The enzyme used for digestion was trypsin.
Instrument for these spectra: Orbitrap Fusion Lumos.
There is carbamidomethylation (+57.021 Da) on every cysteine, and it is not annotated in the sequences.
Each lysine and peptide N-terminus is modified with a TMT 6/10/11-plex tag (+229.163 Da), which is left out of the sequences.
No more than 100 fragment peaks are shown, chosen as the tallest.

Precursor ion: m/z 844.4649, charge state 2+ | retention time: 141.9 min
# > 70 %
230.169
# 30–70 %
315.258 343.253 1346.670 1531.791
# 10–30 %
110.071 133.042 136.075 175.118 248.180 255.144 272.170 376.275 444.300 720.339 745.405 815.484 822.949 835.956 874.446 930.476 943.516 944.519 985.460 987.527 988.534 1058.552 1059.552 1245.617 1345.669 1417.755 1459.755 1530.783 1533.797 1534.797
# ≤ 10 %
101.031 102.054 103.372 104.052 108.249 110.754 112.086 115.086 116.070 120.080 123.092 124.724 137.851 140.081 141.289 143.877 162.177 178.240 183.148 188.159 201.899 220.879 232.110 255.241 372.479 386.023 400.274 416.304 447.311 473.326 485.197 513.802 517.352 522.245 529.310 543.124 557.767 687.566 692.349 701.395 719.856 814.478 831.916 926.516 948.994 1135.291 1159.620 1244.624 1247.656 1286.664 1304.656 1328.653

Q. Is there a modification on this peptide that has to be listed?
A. None.

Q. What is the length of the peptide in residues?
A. Peptide length = 13 residues.

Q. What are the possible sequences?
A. ITWDELATSGLPR (confident, 99%)

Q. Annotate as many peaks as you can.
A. Imm-E at 102.054 | Imm-R-NH3 at 112.086 | y1 at 175.118 | whole tag at 230.169 | y2-NH3 at 255.144 | y2 at 272.170 | a1 at 315.258 | b1 at 343.253 | a2 at 416.304 | b2 at 444.300 | y5 at 529.310 | y7 at 701.395 | b4 at 745.405 | y8 at 814.478 | parent-NH3(2+) at 835.956 | b5 at 874.446 | y9 at 943.516 | b6 at 987.527 | b8 at 1159.620 | y11 at 1244.624 | y12-NH3 at 1328.653 | y12 at 1345.669

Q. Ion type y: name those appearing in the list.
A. y1, y2, y5, y7, y8, y9, y11 and y12.

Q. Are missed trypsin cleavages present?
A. Zero missed sites.

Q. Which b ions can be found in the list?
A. b1, b2, b4, b5, b6 and b8.